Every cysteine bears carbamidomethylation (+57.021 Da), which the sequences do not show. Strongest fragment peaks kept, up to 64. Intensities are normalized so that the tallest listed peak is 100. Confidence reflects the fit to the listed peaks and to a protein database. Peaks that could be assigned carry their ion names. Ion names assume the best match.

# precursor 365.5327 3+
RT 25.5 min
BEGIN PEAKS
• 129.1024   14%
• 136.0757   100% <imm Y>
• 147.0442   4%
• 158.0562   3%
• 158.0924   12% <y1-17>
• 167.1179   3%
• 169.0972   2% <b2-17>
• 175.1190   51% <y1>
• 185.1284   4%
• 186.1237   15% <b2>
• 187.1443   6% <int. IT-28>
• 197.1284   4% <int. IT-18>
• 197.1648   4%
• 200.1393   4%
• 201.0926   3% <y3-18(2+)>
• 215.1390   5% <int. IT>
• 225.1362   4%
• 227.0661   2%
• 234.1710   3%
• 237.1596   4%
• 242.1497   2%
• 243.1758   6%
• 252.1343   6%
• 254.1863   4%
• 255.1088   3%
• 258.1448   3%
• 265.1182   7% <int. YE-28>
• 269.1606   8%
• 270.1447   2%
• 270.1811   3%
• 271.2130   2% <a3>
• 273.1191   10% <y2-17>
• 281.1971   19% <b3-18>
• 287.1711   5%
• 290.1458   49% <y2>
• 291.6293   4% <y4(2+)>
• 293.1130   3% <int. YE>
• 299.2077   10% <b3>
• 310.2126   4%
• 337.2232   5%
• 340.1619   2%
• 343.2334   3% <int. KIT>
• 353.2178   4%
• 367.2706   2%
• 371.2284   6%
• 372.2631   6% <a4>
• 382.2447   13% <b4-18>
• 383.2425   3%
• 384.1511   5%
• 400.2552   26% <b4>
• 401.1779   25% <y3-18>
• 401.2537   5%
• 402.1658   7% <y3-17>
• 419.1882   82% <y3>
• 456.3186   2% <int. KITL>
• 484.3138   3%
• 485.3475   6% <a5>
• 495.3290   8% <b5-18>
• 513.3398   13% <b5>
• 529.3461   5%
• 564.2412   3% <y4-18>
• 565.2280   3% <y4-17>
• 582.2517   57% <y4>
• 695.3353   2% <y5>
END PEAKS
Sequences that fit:
#1 GKITLYEDR 99%
Modified residues: none
Elemental formula: C48H79N13O16
Calculated mass: 1093.5768 Da
Error: -0.5 ppm
Explained intensity: 80%
Cleavages seen: 7 of 8
Species: Homo sapiens

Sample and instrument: Taxonomy: Homo sapiens. Lens regions homogenized and split into water-soluble, urea-soluble and urea-insoluble fractions; reduced, alkylated, trypsin-digested, STAGE-tip cleaned; nanoLC C18 90-min gradient, Q Exactive Plus, data-dependent HCD MS/MS. Experimental condition: material: lens fiber cells; extract: urea-insoluble fraction. Digestion protease: trypsin. MS/MS fragmentation: HCD.